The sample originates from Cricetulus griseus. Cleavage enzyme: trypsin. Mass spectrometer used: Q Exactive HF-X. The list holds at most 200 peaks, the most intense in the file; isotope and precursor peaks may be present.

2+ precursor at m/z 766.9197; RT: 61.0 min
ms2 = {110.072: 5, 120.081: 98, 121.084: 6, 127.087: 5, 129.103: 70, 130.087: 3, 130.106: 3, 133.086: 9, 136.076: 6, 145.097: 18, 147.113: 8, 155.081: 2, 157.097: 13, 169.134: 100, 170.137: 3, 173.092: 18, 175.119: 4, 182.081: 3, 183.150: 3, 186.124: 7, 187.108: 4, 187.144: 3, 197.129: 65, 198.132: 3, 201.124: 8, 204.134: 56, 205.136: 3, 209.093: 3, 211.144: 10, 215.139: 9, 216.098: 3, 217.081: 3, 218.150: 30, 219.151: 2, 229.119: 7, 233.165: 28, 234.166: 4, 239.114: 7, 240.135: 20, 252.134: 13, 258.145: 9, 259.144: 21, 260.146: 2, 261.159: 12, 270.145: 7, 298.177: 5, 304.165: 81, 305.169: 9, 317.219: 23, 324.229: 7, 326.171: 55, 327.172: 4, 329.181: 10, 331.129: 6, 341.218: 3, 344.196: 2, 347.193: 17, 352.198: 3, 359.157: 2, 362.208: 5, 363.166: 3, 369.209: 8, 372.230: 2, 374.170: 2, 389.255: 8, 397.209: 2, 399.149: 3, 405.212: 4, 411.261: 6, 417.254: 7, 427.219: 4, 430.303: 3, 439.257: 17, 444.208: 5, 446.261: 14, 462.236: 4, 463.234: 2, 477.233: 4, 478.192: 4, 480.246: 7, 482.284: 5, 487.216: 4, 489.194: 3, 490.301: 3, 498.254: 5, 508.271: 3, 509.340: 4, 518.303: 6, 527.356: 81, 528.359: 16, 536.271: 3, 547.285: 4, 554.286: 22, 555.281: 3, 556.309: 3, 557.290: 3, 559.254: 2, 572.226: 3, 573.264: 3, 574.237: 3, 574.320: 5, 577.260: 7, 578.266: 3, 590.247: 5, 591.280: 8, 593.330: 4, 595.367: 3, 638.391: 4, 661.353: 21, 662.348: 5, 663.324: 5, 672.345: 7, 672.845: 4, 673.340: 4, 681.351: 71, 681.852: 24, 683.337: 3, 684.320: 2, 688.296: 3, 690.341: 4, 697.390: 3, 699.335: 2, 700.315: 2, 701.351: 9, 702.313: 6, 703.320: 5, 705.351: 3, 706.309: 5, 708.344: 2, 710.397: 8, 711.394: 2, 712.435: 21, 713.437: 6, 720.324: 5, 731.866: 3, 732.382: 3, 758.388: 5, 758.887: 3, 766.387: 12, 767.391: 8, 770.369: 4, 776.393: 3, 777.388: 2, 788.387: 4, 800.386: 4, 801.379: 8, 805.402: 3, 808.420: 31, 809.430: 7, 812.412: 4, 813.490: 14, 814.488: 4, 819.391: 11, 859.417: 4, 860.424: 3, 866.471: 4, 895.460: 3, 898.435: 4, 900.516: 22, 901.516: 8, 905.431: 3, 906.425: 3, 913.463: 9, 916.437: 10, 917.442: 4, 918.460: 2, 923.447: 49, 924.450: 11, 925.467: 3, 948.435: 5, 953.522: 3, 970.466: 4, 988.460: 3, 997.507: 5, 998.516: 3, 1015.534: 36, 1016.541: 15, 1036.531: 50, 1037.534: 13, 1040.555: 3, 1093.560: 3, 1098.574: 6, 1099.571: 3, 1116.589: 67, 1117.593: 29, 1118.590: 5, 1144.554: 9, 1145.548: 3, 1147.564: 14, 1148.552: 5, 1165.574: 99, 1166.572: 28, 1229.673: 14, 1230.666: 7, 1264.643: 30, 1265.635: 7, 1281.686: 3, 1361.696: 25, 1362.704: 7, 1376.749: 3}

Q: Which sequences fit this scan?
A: GVFITN[+0.9840]STGQPLIGK
Confidence in the match: 99%

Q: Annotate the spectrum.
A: 147.113 (y1 +K), 204.134 (y2 +G), 317.219 (y3 +I), 430.303 (y4 +L), 527.356 (y5 +P), 712.435 (y7 +GQ), 813.490 (y8 +T), 900.516 (y9 +S), 1015.534 (y10 +N[+0.9840]), 508.271 (y10^2), 1116.589 (y11 +T), 1229.673 (y12 +I), 1376.749 (y13 +F), 157.097 (b2 +GV), 304.165 (b3 +F), 417.254 (b4 +I), 518.303 (b5 +T), 130.087 (y1-17), 186.124 (y2-18), 187.108 (y2-17), 638.391 (y6-17), 1098.574 (y11-18), 129.103 (a2), 389.255 (a4), 490.301 (a5), 324.229 (PLI internal), 344.196 (FIT-18 internal), 362.208 (FIT internal), 374.170 (STGQ internal), 477.233 (FITN[+0.9840] internal), 120.081 (immonium F), 121.084 (immonium F 13C), 130.106 (a2 13C), 205.136 (y2 13C), 305.169 (b3 13C), 528.359 (y5 13C), 713.437 (y7 13C), 814.488 (y8 13C), 901.516 (y9 13C), 1016.541 (y10 13C), 1099.571 (y11-18 13C), 1117.593 (y11 13C), 1118.590 (y11 13C2), 1230.666 (y12 13C)

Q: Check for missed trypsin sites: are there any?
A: Zero.

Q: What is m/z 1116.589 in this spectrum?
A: The ion y11 accounts for m/z 1116.589: the last 11 residues (TNSTGQPLIGK), charge 1+.

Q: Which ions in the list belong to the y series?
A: y1, y2, y3, y4, y5, y7, y8, y9, y10, y11, y12 and y13.